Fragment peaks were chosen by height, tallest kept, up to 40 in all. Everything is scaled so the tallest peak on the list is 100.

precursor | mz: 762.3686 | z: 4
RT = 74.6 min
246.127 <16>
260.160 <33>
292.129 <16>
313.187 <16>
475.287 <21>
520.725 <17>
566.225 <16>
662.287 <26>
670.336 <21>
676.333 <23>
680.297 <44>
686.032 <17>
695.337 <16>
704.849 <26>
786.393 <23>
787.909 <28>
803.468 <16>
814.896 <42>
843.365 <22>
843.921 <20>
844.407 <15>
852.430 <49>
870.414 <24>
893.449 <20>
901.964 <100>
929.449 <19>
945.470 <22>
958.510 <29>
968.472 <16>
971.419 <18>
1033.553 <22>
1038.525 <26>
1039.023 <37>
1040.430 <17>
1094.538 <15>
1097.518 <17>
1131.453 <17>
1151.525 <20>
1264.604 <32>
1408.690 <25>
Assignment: EQHEGVYQC[Carbamidomethyl]IVENNQGKTESQLSQLK
Estimated confidence: 90%
Runners-up: none
Mods: carbamidomethylation on C9
Formula: C127H204N38O47S
Error: -0.3 ppm
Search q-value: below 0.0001
Precursor neutral mass: 3045.445 Da
Residues the ladder does not order: E1-V6, N13-K17, T18-E19, S20-L22, S23-K26
Fragment matches: y16(2+) = 901.96, y15(2+) = 852.43, b6 = 680.30, y18(2+) 13C = 1039.02, y17(2+) = 958.51, y14(2+) = 787.91, y18(2+) = 1038.53, b6-H2O = 662.29, y9 = 1033.55, b7 = 843.37, y4 = 475.29, y15-NH3(2+) = 843.92, y16-NH3(2+) = 893.45, b8 = 971.42, b9 = 1131.45, int. YQ = 292.13, y7 = 803.47, b9(2+) = 566.23

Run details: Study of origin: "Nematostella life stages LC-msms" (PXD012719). Organism of origin: Nematostella vectensis. Protease: trypsin. Fragment spectra were generated by HCD and measured on Q Exactive.